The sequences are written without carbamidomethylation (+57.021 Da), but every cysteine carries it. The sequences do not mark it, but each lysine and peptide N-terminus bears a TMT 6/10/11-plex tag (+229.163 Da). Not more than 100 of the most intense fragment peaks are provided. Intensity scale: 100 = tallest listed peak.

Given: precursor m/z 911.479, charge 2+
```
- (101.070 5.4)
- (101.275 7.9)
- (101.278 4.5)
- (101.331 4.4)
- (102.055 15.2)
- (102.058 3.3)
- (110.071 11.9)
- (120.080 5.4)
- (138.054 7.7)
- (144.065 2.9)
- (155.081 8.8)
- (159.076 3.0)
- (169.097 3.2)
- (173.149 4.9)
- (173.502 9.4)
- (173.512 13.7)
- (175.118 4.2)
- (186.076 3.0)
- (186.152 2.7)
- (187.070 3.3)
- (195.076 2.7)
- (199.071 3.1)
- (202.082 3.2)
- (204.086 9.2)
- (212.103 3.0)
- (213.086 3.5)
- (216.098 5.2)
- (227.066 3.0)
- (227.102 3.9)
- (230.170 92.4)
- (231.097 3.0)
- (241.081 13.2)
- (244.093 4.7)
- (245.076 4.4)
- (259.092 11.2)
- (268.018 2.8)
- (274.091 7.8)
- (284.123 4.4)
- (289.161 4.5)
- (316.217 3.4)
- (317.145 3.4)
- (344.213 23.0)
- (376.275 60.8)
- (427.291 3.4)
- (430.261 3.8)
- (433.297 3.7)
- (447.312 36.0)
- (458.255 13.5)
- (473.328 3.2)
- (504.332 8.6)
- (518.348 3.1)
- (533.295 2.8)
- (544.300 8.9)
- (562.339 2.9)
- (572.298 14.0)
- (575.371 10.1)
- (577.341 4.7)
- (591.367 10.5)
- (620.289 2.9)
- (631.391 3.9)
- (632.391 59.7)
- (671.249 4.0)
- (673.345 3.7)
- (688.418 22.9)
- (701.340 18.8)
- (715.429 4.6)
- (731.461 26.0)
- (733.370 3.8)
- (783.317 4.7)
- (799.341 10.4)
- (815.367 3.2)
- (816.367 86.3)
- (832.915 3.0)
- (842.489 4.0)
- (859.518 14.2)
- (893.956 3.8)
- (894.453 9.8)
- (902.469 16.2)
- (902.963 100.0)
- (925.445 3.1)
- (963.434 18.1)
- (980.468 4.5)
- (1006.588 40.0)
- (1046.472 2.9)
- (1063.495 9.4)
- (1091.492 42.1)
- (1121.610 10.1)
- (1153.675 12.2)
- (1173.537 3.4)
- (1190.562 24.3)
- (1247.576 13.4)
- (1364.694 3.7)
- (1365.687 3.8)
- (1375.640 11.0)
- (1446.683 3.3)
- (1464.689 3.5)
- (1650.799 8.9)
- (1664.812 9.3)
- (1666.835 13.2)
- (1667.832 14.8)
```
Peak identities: y(1) +K at 376.275, y(2) +A at 447.312, y(3) +Q at 575.371, y(4) +G at 632.391, y(5) +V at 731.461, y(6) +Q at 859.518, y(6)++ at 430.261, y(7) +F at 1006.588, y(8) +D at 1121.610, y(10) +NE at 1364.694, b(1) +N at 344.213, b(2) +N at 458.255, b(3) +N at 572.298, b(4) +E at 701.340, b(5) +D at 816.367, b(6) +F at 963.434, b(7) +Q at 1091.492, b(8) +V at 1190.562, b(9) +G at 1247.576, b(10) +Q at 1375.640, b(11) +A at 1446.683, y(6)-NH3 at 842.489, b(5)-NH3 at 799.341, b(8)-NH3 at 1173.537, a(1) at 316.217, a(3) at 544.300, a(4) at 673.345, a(7) at 1063.495, prec-H2O++ at 902.469, prec-NH3++ at 902.963, int. NE-CO at 216.098, int. ED-H2O at 227.066, int. NE at 244.093, int. ED at 245.076, Imm-Q at 101.070, Imm-E at 102.055, Imm-F at 120.080, tag ion at 230.170, y(10) isotope at 1365.687
Suggested sequence: NNNEDFQVGQAK, 0.99
Modified residues: only the fixed ones; Formula: C72[13C]8H126N20[15N]2O26; Matched intensity: 70%; Cleavages seen: 11 of 11; From protein: Transketolase (TKT, P29401); Residues: 482-493; Neutral mass: 1820.943 Da; Peptide ends: one end was not made by the enzyme

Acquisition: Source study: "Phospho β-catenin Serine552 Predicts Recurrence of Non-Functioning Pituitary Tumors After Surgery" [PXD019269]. Biological source: Homo sapiens. Phosphoproteomic comparison of non-functioning pituitary neuroendocrine tumours grouped as non-invasive/non-recurrent, invasive and recurrent, aiming to find phosphorylation markers of recurrence after surgery. Tumour lysates were pooled per subgroup, TMT 4-plex labelled, combined, fractionated into 12 fractions and each fraction run in duplicate. Experimental condition: material: pituitary tumour tissue; clinical group: non-functioning pituitary tumour; extract: TiO2 phosphopeptide enrichment; tmt channels: non-invasive/non-recurrent (126), invasive (127, 129), recurrent (130); fraction: bRPLC fraction 2. Digested with trypsin. Acquisition: HCD on LTQ Orbitrap.